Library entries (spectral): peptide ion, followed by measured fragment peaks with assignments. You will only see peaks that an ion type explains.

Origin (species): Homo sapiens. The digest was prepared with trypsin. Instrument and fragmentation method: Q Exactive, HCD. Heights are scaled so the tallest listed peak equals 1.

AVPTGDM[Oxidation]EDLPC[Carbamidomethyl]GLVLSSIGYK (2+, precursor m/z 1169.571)
129.102;0.04 = y1-H2O, 136.075;0.02 = imm. Y, 143.118;0.03 = a2, 147.112;0.04 = y1,
171.112;0.04 = b2, 199.107;0.04 = int. PT, 256.128;0.02 = int. PTG, 310.175;0.03 = y2,
367.197;0.17 = y3, 371.155;0.11 = int. PTGD, 428.194;0.02 = int. LPC[Carbamidomethyl]G, 480.280;0.06 = y4,
518.191;0.04 = int. PTGDM[Oxidation], 527.263;0.03 = int. PC[Carbamidomethyl]GLV, 567.312;0.09 = y5, 640.347;0.04 = int. PC[Carbamidomethyl]GLVL,
647.234;0.09 = int. PTGDM[Oxidation]E, 647.343;0.02 = y12^2+, 654.343;0.20 = y6, 767.427;0.18 = y7,
866.495;0.12 = y8, 932.364;0.02 = b9, 979.583;0.02 = y9, 1027.438;0.02 = b10-H2O,
1036.599;0.07 = y10, 1045.448;0.05 = b10, 1052.514;0.15 = y20-CH4SO^2+, 1075.507;0.08 = y20-H2O^2+,
1084.512;0.55 = y20^2+, 1196.632;0.06 = y11, 1275.678;0.03 = y12-H2O, 1293.684;1.00 = y12,
1302.529;0.04 = b12, 1406.769;0.15 = y13, 1521.797;0.08 = y14, 1650.838;0.05 = y15,
1797.863;0.02 = y16, 1969.912;0.02 = y18
Conf.: near certain

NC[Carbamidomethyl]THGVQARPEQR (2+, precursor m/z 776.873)
110.071;0.03 = imm. H, 157.108;0.03 = y1-H2O, 175.119;0.28 = y1, 275.080;0.05 = b2,
303.177;0.39 = y2, 529.272;0.14 = y4, 589.311;0.10 = y10^2+, 639.833;0.09 = y11^2+,
669.278;0.04 = b6, 719.849;0.03 = y12^2+, 767.868;0.12 = precursor-H2O^2+, 768.358;1.00 = precursor-NH3^2+,
867.439;0.03 = y7-NH3, 884.461;0.03 = y7, 966.507;0.04 = y8-NH3, 1023.529;0.15 = y9-NH3,
1024.473;0.11 = b9, 1040.559;0.03 = y9, 1160.579;0.04 = y10-NH3, 1250.572;0.30 = b11,
1378.626;0.10 = b12
Conf.: near certain

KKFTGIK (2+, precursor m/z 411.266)
101.108;0.05 = a1, 120.081;0.03 = imm. F, 129.102;1.00 = y1-H2O, 130.086;0.35 = y1-NH3,
147.112;0.39 = y1, 239.186;0.01 = b2-H2O, 240.170;0.05 = b2-NH3, 242.186;0.01 = y2-H2O,
249.122;0.03 = int. FT, 257.197;0.06 = b2, 260.196;0.04 = y2, 272.160;0.01 = int. TGI,
276.170;0.01 = int. KF, 288.134;0.08 = int. FTG-H2O, 306.144;0.06 = int. FTG, 317.218;0.11 = y3,
338.705;0.03 = y6-NH3^2+, 347.217;0.03 = y6^2+, 377.217;0.01 = int. KFT, 387.237;0.02 = b3-NH3,
400.255;0.01 = y4-H2O, 402.260;0.04 = precursor-H2O^2+, 402.751;0.40 = precursor-NH3^2+, 404.264;0.01 = b3,
418.265;0.17 = y4, 419.228;0.06 = int. FTGI, 544.325;0.01 = b5-H2O, 545.307;0.01 = b5-NH3,
547.324;0.15 = y5-H2O, 562.333;0.05 = b5, 565.333;0.69 = y5, 647.422;0.06 = a6,
657.408;0.03 = b6-H2O, 658.390;0.07 = b6-NH3, 675.416;0.20 = b6, 693.426;0.81 = y6
Conf.: near certain

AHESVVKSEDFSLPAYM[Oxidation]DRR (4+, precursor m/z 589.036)
110.071;0.24 = imm. H, 120.081;0.13 = imm. F, 166.113;0.49 = y2^2+, 175.119;0.17 = y1,
181.108;0.31 = a2, 187.108;0.07 = int. SV, 189.087;0.08 = int. ES-CO, 199.071;0.07 = int. ES-H2O,
209.103;1.00 = b2, 217.082;0.12 = int. ES, 228.170;0.10 = int. VK, 267.108;0.09 = int. HE,
298.139;0.13 = int. ESV-H2O, 316.150;0.12 = int. ESV, 331.219;0.30 = y2, 338.145;0.28 = b3,
407.167;0.06 = b4-H2O, 425.177;0.12 = b4, 430.721;0.18 = y7-CH4SO^2+, 462.720;0.20 = y7^2+,
496.251;0.07 = a5, 506.235;0.26 = b5-H2O, 519.261;0.06 = y8^2+, 524.245;0.22 = b5,
530.779;0.17 = y9-CH4SO^2+, 562.777;0.18 = y9^2+, 571.275;0.14 = y19^4+, 571.527;0.14 = y19^4+ isotope,
577.609;0.07 = y14^3+, 577.943;0.08 = y14^3+ isotope, 594.222;0.12 = int. PAYM[Oxidation]D, 604.313;0.38 = y10-CH4SO^2+,
605.308;0.12 = b6-H2O, 623.313;0.24 = b6, 636.311;0.31 = y10^2+, 661.826;0.27 = y11-CH4SO^2+,
672.665;0.07 = y17^3+, 693.825;0.24 = y11^2+, 715.679;0.11 = y18^3+, 726.347;0.16 = y12-CH4SO^2+,
758.345;0.17 = y12^2+, 758.848;0.18 = y12^2+ isotope, 769.863;0.65 = y13-CH4SO^2+, 801.862;0.57 = y13^2+,
833.910;0.24 = y14-CH4SO^2+, 860.435;0.06 = y7-CH4SO, 865.909;0.21 = y14^2+, 883.445;0.12 = y15-CH4SO^2+,
907.403;0.10 = y7-NH3, 915.443;0.07 = y15^2+
Conf.: near certain